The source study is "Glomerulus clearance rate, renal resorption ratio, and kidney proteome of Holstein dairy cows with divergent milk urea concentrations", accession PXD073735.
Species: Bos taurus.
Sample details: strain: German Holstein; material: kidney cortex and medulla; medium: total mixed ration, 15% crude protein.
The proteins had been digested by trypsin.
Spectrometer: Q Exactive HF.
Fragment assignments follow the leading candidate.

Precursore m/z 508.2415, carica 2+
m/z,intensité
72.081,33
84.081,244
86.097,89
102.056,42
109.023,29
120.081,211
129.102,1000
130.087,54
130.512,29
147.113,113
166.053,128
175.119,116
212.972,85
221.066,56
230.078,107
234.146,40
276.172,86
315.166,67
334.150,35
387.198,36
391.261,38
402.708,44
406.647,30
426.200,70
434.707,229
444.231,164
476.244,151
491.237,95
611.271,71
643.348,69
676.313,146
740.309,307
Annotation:
* 147.113 = y1+ +K
* 234.146 = y2+ +S
* 611.271 = y5+ +EM[Oxidation]T
* 740.309 = y6+ +E
* 434.707 = y7++ +K
* 276.172 = b2+ +FK
* 129.102 = y1-H2O+
* 130.087 = y1-NH3+
* 676.313 = y6-CH4SO+
* 402.708 = y7-CH4SO++
* 426.200 = y7-NH3++
* 387.198 = b3-H2O+
* 476.244 = parent-CH4SO++
* 84.081 = Imm-K-NH3
* 102.056 = Imm-E
* 120.081 = Imm-F
Putative IDs:
1) FKEEM[Oxidation]TSK | 99%
Mods: oxidation on M5; Molecular formula: C43H70N10O16S; Theoretical neutral mass: 1014.4692 Da; Precursor error: -0.7 ppm; Matched intensity: 71%; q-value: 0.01; From protein: Succinyl-CoA:glutarate CoA-transferase (SUGCT, A0AAF6DME1); Organism: Bos taurus